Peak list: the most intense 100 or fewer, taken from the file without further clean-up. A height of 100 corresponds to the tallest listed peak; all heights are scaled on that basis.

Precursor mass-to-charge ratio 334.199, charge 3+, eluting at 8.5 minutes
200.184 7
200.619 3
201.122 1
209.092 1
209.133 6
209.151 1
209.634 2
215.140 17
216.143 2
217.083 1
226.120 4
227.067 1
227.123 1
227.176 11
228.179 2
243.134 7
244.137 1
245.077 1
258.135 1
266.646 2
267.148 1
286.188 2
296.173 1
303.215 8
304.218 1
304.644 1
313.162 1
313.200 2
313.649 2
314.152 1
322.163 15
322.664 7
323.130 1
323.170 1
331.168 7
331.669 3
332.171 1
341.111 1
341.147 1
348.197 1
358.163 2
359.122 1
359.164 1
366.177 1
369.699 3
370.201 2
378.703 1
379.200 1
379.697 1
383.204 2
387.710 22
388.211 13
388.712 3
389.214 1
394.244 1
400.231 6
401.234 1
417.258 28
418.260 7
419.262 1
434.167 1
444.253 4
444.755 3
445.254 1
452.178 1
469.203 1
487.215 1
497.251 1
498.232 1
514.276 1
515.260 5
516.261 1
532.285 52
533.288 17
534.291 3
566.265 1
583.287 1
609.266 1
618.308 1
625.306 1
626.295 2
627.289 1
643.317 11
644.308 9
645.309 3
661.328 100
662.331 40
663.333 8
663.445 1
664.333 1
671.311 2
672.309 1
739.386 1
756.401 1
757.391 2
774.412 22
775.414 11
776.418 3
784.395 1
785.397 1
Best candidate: LLLEDNKR
Estimated probability: 99%
Could also be: none in contention
PTMs: none; Elemental formula: C43H77N13O14; Bond coverage: 6 of 7; Organism: Galleria mellonella; Measured neutral mass: 999.575 Da
Annotation: 303.22 y2, 417.26 y3, 209.13 y3 2+, 532.29 y4, 266.65 y4 2+, 661.33 y5, 331.17 y5 2+, 774.41 y6, 387.71 y6 2+, 444.25 y7 2+, 227.18 b2, 286.19 y2-NH3, 400.23 y3-NH3, 200.62 y3-NH3 2+, 514.28 y4-H2O, 515.26 y4-NH3, 258.14 y4-NH3 2+, 643.32 y5-H2O, 644.31 y5-NH3, 322.16 y5-H2O 2+, 756.40 y6-H2O, 757.39 y6-NH3, 378.70 y6-H2O 2+, 379.20 y6-NH3 2+, 215.14 internal LE-CO, 217.08 internal ED-CO, 227.07 internal ED-H2O, 243.13 internal LE, 245.08 internal ED, 341.11 internal EDN-H2O, 358.16 internal LED, 359.12 internal EDN, 487.22 internal EDNK, 201.12 y3-NH3 2+ iso1, 209.63 y3 2+ iso1, 216.14 internal LE-CO iso1, 228.18 b2 iso1, 244.14 internal LE iso1, 267.15 y4 2+ iso1, 304.22 y2 iso1, 322.66 y5-H2O 2+ iso1, 331.67 y5 2+ iso1, 332.17 y5 2+ iso2, 359.16 internal LED iso1, 388.21 y6 2+ iso1, 388.71 y6 2+ iso2, 389.21 y6 2+ iso3, 401.23 y3-NH3 iso1, 418.26 y3 iso1, 419.26 y3 iso2, 444.76 y7 2+ iso1, 445.25 y7 2+ iso2, 516.26 y4-NH3 iso1, 533.29 y4 iso1, 534.29 y4 iso2, 645.31 y5-NH3 iso1, 662.33 y5 iso1, 663.33 y5 iso2, 664.33 y5 iso3, 775.41 y6 iso1, 776.42 y6 iso2

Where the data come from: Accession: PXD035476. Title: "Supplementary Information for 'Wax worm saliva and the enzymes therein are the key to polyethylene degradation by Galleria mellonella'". Source organism: Galleria mellonella. Sample details: material: saliva; time: larva; medium: beeswax. Digested with trypsin. The peptides were measured on Q Exactive HF.